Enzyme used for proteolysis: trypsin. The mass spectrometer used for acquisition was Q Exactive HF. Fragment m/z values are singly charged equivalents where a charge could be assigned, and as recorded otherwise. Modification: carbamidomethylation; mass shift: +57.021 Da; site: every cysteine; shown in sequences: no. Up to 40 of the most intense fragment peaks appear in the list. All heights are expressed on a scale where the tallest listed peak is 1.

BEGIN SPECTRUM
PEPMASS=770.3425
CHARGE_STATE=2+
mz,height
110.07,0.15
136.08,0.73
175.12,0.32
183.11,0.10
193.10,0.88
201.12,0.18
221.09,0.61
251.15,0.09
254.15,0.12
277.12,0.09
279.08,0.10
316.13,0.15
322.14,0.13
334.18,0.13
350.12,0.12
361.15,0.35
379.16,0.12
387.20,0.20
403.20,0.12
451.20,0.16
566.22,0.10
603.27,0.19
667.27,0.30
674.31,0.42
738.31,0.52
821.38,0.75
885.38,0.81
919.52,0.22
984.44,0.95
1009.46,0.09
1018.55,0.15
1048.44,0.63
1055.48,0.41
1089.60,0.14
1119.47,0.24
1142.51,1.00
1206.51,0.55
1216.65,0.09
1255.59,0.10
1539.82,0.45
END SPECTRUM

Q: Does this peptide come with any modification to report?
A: Yes, it carries oxidation on M11.

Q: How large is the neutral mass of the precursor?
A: In daltons, 1538.670, from (m/z − 1.00728) × 2.

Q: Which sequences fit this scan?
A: GYISAYFATDM[Oxidation]ER
Confidence: almost certain, 99%

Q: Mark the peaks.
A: 175.12 y1 | 451.20 y3 | 566.22 y4 | 667.27 y5 | 738.31 y6 | 885.38 y7 | 1048.44 y8 | 1119.47 y9 | 1206.51 y10 | 221.09 b2 | 334.18 b3 | 387.20 y3-CH4SO | 603.27 y5-CH4SO | 674.31 y6-CH4SO | 821.38 y7-CH4SO | 984.44 y8-CH4SO | 1055.48 y9-CH4SO | 1142.51 y10-CH4SO | 1255.59 y11-CH4SO | 403.20 b4-H2O | 193.10 a2 | 183.11 int(IS-H2O) | 201.12 int(IS) | 322.14 int(SAY) | 136.08 immonium Y

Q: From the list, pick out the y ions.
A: y1, y3, y4, y5, y6, y7, y8, y9 and y10.

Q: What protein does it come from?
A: Chaperonin GroEL (groL1, A0ABY3Z162), residues 196 to 208.

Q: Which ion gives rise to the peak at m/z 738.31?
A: For m/z 738.31, the assignment is y6: the last 6 residues (ATDMER), charge 1+.